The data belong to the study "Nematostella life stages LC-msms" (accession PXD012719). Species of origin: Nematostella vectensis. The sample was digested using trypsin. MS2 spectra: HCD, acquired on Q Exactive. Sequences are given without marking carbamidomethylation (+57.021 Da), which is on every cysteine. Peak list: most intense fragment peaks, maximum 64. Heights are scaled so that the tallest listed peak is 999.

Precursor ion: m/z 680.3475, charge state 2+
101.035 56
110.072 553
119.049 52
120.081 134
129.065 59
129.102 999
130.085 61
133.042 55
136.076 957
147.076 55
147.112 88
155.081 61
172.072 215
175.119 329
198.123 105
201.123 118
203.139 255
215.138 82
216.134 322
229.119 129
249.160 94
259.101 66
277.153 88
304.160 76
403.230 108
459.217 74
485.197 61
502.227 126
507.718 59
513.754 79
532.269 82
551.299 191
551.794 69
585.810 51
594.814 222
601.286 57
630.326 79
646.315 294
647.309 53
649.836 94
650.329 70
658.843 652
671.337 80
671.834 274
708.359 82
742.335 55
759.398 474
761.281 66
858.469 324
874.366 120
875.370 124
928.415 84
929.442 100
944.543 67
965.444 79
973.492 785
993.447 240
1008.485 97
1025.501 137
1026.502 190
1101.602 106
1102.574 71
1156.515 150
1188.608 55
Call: [+43.0058]-GASKDVLNEVER, fairly high
PTMs: carbamylation on the N-terminus
Monoisotopic mass: 1358.6790 Da
Precursor error: +1.1 ppm
Explained intensity: 37%
Backbone bonds with an ion: 11 of 11
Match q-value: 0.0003
Observed mass: 1358.680 Da
Stretches of unproven order: none
Identified fragments: 175.119: y1+; 304.160: y2+; 403.230: y3+; 532.269: y4+; 646.315: y5+; 759.398: y6+; 858.469: y7+; 973.492: y8+; 1101.602: y9+; 551.299: y9++; 1188.608: y10+; 594.814: y10++; 630.326: y11++; 101.035: b1+; 172.072: b2+; 259.101: b3+; 502.227: b5+; 601.286: b6+; 585.810: y10-H2O++; 485.197: b5-NH3+; 671.337: parent-H2O++; 671.834: parent-NH3++